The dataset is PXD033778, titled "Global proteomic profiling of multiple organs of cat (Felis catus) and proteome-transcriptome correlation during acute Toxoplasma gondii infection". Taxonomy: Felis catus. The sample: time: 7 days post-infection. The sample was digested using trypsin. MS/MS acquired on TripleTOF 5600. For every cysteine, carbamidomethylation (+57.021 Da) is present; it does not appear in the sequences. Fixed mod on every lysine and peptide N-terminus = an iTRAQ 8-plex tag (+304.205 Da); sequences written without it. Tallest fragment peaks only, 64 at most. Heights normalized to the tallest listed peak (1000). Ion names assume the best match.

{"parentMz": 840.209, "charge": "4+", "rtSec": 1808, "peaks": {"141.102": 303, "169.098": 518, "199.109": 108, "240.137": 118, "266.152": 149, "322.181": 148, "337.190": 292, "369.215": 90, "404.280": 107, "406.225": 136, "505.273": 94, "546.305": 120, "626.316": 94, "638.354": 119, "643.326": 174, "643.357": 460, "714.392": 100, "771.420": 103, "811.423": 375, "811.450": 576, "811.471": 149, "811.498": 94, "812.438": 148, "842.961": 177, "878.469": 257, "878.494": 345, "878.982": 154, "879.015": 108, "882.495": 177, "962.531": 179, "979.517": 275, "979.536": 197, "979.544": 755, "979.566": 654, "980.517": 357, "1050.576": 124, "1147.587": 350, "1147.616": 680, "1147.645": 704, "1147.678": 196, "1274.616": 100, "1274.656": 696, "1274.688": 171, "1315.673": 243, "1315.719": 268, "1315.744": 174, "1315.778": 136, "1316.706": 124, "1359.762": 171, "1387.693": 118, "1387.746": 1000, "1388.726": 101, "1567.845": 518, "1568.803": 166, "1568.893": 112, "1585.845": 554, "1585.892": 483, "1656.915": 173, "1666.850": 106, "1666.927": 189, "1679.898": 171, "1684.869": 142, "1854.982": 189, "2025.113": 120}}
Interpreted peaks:
  546.305 y(6)
  643.357 y(7) +P
  322.181 y(7)²⁺
  714.392 y(8) +A
  811.450 y(9) +P
  406.225 y(9)²⁺
  882.495 y(10) +A
  979.536 y(11) +P
  1050.576 y(12) +A
  1147.616 y(13) +P
  1315.719 y(15) +PA
  404.280 b(1) +V
  1274.656 b(9)
  1387.746 b(10) +L
  1585.845 b(12) +PT
  842.961 b(13)²⁺ +V
  878.469 b(14)²⁺ +A
  626.316 y(7)-NH3
  1567.845 b(12)-H2O
  1568.803 b(12)-NH3
  1666.927 b(13)-H2O
  962.531 b(16)-H2O²⁺
  2025.113 b(17)-H2O
  1359.762 a(10)
  141.102 internal PA-CO
  169.098 internal PA
  199.109 internal PT
  240.137 internal APA
  266.152 internal PAP
  337.190 internal PAPA
  369.215 internal PTVA
Sequences that fit:
* VSNRPASEELPTVAVSTPAPAPAPAPASAAAR	90%
Calculated monoisotopic mass: 3356.7995 Da | Matched intensity: 53% | Cleavages seen: 15 of 31 | Protein match: SH3 domain binding protein 1 (SH3BP1, A0ABI8A0Z6) | Species: Felis catus | Neutral mass: 3356.807 Da | Order taken from the database: S2-E9, P11-T12, V15-T17, P18-A19, A27-R32